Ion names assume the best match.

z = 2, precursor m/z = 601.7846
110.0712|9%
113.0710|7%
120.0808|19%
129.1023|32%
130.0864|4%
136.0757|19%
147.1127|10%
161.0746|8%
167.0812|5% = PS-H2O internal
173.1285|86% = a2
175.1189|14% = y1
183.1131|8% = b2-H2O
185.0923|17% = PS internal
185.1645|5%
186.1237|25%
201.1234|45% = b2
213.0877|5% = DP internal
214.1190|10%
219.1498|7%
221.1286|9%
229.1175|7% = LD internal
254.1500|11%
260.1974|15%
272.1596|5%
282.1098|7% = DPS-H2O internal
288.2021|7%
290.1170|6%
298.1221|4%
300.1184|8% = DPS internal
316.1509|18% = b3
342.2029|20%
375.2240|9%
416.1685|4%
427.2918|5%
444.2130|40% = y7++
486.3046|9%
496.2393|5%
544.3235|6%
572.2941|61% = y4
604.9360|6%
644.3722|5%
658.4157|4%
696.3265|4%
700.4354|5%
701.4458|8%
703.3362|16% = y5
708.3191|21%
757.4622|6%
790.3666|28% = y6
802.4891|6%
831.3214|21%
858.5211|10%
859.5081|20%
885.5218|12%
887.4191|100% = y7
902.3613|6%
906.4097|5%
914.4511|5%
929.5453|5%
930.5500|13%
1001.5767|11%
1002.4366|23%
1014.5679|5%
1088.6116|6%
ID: SLDPSMPNWR
P(correct): 0.99
Elemental formula: C52H79N15O16S | Intensity explained: 49% | Backbone bonds with an ion: 6 of 9 | Neutral mass: 1201.555 Da | Order not shown by the fragments: S1-L2, P7-W9
Looks chimeric with: LSAAGTTLPTLR [z=2] - b3 272.1596, y2 288.2021, y4 486.3046, y6 700.4354, y9 929.5453

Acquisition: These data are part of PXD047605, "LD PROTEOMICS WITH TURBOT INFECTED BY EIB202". The analysed material came from Scophthalmus maximus. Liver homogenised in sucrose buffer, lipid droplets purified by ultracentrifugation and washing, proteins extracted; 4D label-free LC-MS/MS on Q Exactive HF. Conditions of this sample: material: liver lipid droplets; time: 48 hours post-injection; treatment: PBS injection (control). Proteolysis: trypsin. Instrument used: Q Exactive HF. Fragmentation used: HCD.